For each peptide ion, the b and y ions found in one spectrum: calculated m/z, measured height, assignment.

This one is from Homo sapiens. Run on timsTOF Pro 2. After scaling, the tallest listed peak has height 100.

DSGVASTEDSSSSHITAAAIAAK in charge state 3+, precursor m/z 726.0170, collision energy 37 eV
289.1870 100 y3+
402.2711 32 y4+
544.3453 42 y6+
615.3824 32 y7+
657.8542 54 y14++
715.3677 73 y15++
716.4301 18 y8+
779.8890 77 y16++
829.5142 32 y9+
830.4128 64 y17++
873.9288 62 y18++
909.4474 49 y19++
966.5731 26 y10+
1053.6051 17 y11+
1140.6372 18 y12+

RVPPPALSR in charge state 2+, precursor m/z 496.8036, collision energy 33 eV
543.3250 29 y5+
618.3722 5 b6+
640.3777 100 y6+
737.4304 30 y7+
836.4988 25 y8+

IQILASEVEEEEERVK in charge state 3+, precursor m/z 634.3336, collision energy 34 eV
246.1812 41 y2+
524.2513 71 y8++
531.3250 51 y4+
573.7855 80 y9++
660.3675 47 y5+
681.8228 100 y11++
717.3414 82 y12++
773.8834 71 y13++
789.4101 48 y6+
830.4254 68 y14++
918.4527 34 y7+
1047.4952 55 y8+
1275.6063 40 y10+
1362.6383 24 y11+
1546.7595 33 y13+

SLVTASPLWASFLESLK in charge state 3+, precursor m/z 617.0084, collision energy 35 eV
260.1969 72 y2+
347.2289 91 y3+
412.2316 39 y7++
476.2715 85 y4+
559.3086 100 b6+
589.3555 21 y5+
645.8583 86 y11++
656.3614 40 b7+
736.4240 42 y6+
823.4560 62 y7+
894.4931 51 y8+
1080.5724 45 y9+
1290.7092 8 y11+

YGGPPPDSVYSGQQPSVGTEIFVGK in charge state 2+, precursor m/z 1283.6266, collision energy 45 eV
563.3552 100 y5+
684.2988 69 b7+
1036.5674 58 y10+
1120.4945 33 b11+
1133.6201 49 y11+
1305.5746 9 b13+
1433.6332 29 b14+

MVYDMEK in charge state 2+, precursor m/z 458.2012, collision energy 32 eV
276.1554 30 y2+
407.1959 100 y3+
522.2228 41 y4+
685.2861 47 y5+
784.3546 40 y6+

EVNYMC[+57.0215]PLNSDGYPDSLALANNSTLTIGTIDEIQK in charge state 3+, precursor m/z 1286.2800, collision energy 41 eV
275.1714 97 y2+
517.2980 53 y4+
632.3250 53 y5+
637.2650 38 b5+
745.4091 61 y6+
797.2957 48 b6+
823.9334 76 y15++
846.4567 41 y7+
859.4520 73 y16++
903.4782 35 y8+
1007.4325 40 b8+
1008.0546 89 y19++
1016.5623 100 y9+
1121.4755 30 b9+
1157.6105 59 y22++
1230.6940 25 y11+
1368.6824 40 y26++
1530.7722 79 y29++
1543.6191 32 b13+
1646.8595 24 y15+

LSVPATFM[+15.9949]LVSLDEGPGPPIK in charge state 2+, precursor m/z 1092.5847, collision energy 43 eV
569.3293 100 b6+
608.3766 83 y6+
716.3978 14 b7+
794.4407 86 y8+
909.4677 30 y9+
1075.5856 31 b10+
1109.5837 80 y11+

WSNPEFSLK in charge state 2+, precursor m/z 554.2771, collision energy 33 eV
274.1186 69 b2+
347.2289 46 y3+
485.2143 62 b4+
623.3399 100 y5+
720.3926 84 y6+
834.4356 11 y7+

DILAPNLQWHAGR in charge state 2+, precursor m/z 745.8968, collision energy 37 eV
229.1183 20 b2+
303.1775 94 y3+
342.2024 99 b3+
413.2395 88 b4+
440.2365 52 y4+
626.3157 39 y5+
754.3743 51 y6+
867.4584 35 y7+
981.5013 45 y8+
1078.5541 100 y9+
1149.5912 44 y10+
1262.6753 19 y11+

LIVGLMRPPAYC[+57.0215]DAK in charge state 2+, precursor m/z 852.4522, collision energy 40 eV
218.1499 96 y2+
227.1754 100 b2+
333.1768 90 y3+
496.3493 94 b5+
783.4910 46 b7+
921.4135 78 y8+
1048.6335 97 b10+
1077.5146 24 y9+
1208.5551 30 y10+
1378.6606 11 y12+
1477.7290 35 y13+

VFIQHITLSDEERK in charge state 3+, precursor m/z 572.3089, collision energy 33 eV
303.2139 100 y2+
432.2565 56 y3+
488.2867 41 b4+
561.2991 73 y4+
614.3200 75 y10++
676.3260 95 y5+
734.8914 47 y12++
763.3581 60 y6+
808.4255 41 y13++
839.4774 67 b7+
876.4421 47 y7+
977.4898 90 y8+
1090.5739 18 y9+
1227.6328 55 y10+

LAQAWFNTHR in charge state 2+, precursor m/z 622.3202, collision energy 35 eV
312.1779 37 y2+
313.1870 34 b3+
384.2242 66 b4+
413.2256 31 y3+
527.2685 54 y4+
674.3369 29 y5+
717.3719 30 b6+
860.4162 63 y6+
931.4533 44 y7+
932.4625 19 b8+
1059.5118 100 y8+
1069.5214 26 b9+
1130.5490 43 y9+